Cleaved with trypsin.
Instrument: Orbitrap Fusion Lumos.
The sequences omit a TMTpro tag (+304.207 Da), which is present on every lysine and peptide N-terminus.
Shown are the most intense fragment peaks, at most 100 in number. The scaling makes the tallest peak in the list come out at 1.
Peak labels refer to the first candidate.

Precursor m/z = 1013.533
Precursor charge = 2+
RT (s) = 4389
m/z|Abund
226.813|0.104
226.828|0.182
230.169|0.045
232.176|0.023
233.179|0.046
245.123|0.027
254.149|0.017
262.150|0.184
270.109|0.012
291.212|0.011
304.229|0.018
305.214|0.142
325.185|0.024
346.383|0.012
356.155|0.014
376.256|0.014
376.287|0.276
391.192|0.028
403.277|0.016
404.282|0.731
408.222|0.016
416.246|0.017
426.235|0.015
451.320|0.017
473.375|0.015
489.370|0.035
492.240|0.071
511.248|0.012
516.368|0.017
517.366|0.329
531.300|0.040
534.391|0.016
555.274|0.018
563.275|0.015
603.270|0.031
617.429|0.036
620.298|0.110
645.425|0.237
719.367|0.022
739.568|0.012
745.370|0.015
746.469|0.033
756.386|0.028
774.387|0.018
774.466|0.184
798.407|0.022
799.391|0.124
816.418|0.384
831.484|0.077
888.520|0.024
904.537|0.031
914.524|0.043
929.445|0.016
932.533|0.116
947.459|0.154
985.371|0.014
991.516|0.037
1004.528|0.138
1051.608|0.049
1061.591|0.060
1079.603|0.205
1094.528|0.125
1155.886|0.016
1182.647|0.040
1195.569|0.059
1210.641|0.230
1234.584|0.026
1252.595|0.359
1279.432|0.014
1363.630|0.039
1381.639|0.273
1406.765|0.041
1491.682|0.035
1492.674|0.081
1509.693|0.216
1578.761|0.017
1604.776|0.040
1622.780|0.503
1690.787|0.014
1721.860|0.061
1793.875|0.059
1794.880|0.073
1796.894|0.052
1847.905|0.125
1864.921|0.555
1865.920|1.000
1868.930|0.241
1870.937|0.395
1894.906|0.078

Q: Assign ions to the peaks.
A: y2 +SR at 262.150, y3 +E at 391.192, y4 +T at 492.240, y5 +A at 563.275, y6 +G at 620.298, y7 +V at 719.367, y8 +P at 816.418, y9 +M at 947.459, y10 +F at 1094.528, y11 +T at 1195.569, y12 +G at 1252.595, y13 +E at 1381.639, y14 +Q at 1509.693, y15 +L at 1622.780, b1 +V at 404.282, b2 +L at 517.366, b3 +Q at 645.425, b4 +E at 774.466, b5 +G at 831.484, b6 +T at 932.533, b7 +F at 1079.603, b8 +M at 1210.641, b10 +PV at 1406.765, y2-NH3 at 245.123, y6-NH3 at 603.270, y8-H2O at 798.407, y8-NH3 at 799.391, y9-H2O at 929.445, y12-H2O at 1234.584, y13-H2O at 1363.630, y14-H2O at 1491.682, y14-NH3 at 1492.674, y15-H2O at 1604.776, b6-H2O at 914.524, b7-H2O at 1061.591, a1 at 376.287, a2 at 489.370, a3 at 617.429, a4 at 746.469, a6 at 904.537, a7 at 1051.608, a8 at 1182.647, precursor-H2O++ at 1004.528, int. PVG at 254.149, int. PVGA at 325.185, int. PVGAT at 426.235, int. PVGATE at 555.274, whole tag at 305.214

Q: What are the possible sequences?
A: VLQEGTFMPVGATESR - 99%

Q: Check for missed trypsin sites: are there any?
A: Zero missed sites.

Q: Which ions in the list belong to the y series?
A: y2, y3, y4, y5, y6, y7, y8, y9, y10, y11, y12, y13, y14 and y15.